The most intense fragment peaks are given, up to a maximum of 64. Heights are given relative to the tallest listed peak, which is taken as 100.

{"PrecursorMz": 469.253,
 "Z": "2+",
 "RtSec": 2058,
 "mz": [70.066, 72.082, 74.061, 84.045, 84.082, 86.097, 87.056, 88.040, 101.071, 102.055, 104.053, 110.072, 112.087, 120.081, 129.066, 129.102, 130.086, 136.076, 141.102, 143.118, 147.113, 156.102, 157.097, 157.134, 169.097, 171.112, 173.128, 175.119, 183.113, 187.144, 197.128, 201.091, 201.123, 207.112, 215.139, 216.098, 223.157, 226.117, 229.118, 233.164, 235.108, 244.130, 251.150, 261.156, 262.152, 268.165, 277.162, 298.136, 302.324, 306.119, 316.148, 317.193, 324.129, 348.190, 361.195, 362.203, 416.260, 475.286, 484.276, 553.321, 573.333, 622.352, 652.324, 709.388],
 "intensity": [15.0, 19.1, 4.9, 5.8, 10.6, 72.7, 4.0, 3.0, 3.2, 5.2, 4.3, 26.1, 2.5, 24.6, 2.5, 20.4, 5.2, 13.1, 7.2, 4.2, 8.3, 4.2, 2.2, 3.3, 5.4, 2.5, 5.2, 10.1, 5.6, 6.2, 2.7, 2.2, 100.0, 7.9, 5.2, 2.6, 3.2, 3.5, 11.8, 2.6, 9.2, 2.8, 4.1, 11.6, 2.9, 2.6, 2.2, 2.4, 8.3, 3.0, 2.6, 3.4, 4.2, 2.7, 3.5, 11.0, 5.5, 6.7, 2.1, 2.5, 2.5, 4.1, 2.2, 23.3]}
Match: DLSFLTNK
Estimated confidence: 0.50
Alternatives: DISFLTNK, 0.50
The sequence fits with Ile and with Leu.
Explained peaks under the best match: 74.061 is immonium T, 84.082 is immonium K-NH3, 86.097 is immonium L/I, 87.056 is immonium N, 88.040 is a1+, 120.081 is immonium F, 129.102 is y1-H2O+, 130.086 is y1-NH3+, 147.113 is y1+, 187.144 is int. LT-CO, 197.128 is int. LT-H2O, 201.123 is a2+, 207.112 is int. SF-CO, 215.139 is int. LT, 216.098 is int. TN, 229.118 is b2+, 235.108 is int. SF, 244.130 is y2-NH3+, 261.156 is y2+, 298.136 is b3-H2O+, 316.148 is b3+, 348.190 is int. LSF, 362.203 is y3+, 475.286 is y4+, 622.352 is y5+, 709.388 is y6+

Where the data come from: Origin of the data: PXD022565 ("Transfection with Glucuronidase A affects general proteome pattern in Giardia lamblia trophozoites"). The biological source of the sample is Giardia duodenalis assemblage B. Sample details: strain: WBC6; material: trophozoites; genotype: wild type (untransfected); medium: modified TYI-S-33. Proteins were subjected to digestion with trypsin. Acquired on Q Exactive HF with HCD.